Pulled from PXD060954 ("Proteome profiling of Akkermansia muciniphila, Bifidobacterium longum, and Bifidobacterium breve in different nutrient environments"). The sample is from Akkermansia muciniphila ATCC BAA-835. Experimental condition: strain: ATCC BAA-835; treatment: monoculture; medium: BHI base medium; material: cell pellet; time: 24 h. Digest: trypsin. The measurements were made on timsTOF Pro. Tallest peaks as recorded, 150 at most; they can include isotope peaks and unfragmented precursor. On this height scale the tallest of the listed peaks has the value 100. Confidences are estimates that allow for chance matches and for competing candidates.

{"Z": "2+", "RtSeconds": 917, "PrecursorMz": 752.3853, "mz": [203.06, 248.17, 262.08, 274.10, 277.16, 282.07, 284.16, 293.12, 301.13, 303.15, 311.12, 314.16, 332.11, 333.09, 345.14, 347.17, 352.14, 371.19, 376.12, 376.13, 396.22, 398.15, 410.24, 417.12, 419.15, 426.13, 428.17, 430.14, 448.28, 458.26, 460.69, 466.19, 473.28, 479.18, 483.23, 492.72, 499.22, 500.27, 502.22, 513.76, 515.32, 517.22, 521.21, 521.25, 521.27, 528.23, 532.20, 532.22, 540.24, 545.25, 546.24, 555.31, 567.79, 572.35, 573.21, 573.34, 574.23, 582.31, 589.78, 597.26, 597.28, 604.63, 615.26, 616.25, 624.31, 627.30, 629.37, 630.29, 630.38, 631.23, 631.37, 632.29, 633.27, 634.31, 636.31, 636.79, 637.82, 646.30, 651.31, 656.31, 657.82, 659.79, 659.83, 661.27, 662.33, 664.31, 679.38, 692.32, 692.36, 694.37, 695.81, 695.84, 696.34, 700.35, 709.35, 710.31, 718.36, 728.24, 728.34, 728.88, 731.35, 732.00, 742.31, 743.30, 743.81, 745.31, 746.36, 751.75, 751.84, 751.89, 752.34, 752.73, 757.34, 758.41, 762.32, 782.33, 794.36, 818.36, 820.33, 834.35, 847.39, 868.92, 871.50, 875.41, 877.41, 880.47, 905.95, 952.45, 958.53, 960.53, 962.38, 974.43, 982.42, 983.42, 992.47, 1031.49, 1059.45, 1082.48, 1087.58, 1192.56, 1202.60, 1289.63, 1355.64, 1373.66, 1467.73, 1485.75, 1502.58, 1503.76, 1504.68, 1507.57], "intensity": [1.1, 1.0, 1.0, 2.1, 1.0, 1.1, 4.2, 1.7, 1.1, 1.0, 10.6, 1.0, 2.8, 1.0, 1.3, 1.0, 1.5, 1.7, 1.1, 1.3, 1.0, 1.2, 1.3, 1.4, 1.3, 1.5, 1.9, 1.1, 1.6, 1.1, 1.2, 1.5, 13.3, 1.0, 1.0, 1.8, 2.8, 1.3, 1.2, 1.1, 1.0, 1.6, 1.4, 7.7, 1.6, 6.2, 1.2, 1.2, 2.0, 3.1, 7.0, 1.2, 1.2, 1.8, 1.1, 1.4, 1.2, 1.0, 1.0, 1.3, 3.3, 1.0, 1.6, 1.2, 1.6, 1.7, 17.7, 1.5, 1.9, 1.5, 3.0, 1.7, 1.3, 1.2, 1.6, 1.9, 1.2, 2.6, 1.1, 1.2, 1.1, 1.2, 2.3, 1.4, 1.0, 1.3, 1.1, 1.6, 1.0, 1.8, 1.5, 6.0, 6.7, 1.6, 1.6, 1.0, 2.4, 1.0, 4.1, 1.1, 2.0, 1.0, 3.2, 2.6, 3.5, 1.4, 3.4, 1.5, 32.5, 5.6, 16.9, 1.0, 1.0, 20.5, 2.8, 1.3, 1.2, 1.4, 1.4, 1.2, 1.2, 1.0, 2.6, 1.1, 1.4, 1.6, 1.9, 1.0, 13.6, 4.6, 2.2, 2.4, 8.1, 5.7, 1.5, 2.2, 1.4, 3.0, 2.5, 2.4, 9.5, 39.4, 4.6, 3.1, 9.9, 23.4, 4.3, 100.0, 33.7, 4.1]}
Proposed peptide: LTSN[+0.9840]ESLEGVNLAR, probability 0.99
PTMs: deamidation on N4
Molecular formula: C62H106N18O25
Intensity explained: 45%
Bonds covered: 10 of 13
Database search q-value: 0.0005
Protein's organism: Akkermansia muciniphila
Precursor neutral mass: 1502.756 Da
Peaks accounted for: b3-H2O (284.16); internal SN[+0.9840]E (332.11); y4 (473.28); b5-H2O (528.23); b5 (546.24); y5 (572.35); b6-H2O (615.26); y6 (629.37); y6 13C (630.38); b6 (633.27); y12-H2O++ (636.31); y13++ (695.84); y13++ 13C (696.34); a7 (718.36); b7-H2O (728.34); b7 (746.36); y7 (758.41); y8 (871.50); b8 (875.41); y9 (958.53); b10 (1031.49); y10 (1087.58); y11 (1202.60); y12 (1289.63); y13-NH3 (1373.66); p (1503.76)